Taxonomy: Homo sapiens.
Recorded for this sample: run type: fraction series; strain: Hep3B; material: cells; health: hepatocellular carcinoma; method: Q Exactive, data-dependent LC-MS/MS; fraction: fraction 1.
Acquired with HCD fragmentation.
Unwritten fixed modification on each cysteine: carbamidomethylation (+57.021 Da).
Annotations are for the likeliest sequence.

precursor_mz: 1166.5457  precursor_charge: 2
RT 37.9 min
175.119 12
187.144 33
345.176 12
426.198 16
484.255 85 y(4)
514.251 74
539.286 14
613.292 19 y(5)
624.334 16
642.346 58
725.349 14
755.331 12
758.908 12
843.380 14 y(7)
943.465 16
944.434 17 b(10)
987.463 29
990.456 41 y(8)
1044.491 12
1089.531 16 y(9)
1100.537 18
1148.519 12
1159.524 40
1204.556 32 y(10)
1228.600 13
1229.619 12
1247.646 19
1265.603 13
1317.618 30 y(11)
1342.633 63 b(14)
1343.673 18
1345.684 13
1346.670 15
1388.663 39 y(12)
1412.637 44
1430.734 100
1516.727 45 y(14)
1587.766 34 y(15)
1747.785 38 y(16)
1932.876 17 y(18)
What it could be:
  ALQSGQCAGAALDVFTEEPPRD	firm
Elemental formula: C98H154N28O36S | Monoisotopic mass: 2331.0801 Da | Precursor mass error: -1.4 ppm | Share of listed intensity explained: 43% | Bond coverage: 12 of 21 | From protein: D-3-phosphoglycerate dehydrogenase (PHGDH, O43175) | Taxon: Homo sapiens | Measured neutral mass: 2331.077 Da | Order not shown by the fragments: A1-S4, G5-Q6, G9-A10, T16-E17, P19-D22